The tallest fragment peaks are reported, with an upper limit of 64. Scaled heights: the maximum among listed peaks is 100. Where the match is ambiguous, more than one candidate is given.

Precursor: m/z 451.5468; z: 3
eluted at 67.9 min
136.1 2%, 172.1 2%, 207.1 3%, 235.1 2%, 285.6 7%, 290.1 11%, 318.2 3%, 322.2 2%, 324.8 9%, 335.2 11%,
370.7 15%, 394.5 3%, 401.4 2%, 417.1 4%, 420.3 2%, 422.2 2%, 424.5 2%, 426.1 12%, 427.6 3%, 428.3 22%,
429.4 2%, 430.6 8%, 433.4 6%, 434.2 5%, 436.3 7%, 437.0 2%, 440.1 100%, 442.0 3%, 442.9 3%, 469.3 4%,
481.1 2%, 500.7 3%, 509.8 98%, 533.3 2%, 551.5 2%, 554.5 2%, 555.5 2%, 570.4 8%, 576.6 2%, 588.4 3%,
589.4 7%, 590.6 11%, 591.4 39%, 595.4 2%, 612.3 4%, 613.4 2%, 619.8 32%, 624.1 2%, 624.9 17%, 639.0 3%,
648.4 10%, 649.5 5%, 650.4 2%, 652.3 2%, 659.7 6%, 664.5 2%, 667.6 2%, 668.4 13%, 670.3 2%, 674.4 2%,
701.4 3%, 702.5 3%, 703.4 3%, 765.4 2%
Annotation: 322.2 y2, 469.3 y3, 570.4 y4, 370.7 y6^2, 428.3 y7^2, 509.8 y8^2, 591.4 y9^2, 619.8 y10^2, 335.2 b3, 318.2 b3-NH3
Best match: NGYYDGITFHR(+10)
Confidence in the match: very high, 99%
Modifications: a heavy SILAC label on R11
Chemical formula: C55[13C]6H83N13[15N]4O18
Monoisotopic mass: 1351.6185 Da
Precursor error: +0.1 ppm
Matched intensity: 42%
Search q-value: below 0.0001
From protein: Putative peptidyl-prolyl cis-trans isomerase (SAV0954, Q99VD4)
Position in protein: 49-59
Species: Staphylococcus aureus
Neutral mass: 1351.619 Da

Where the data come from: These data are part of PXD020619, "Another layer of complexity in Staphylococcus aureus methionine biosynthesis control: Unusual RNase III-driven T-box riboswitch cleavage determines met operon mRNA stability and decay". The analysed material came from Staphylococcus aureus subsp. aureus str. Newman. Proteolytic enzyme: trypsin. Peptides were fragmented with CID. MS2 resolution: low (0.5 m/z tolerance).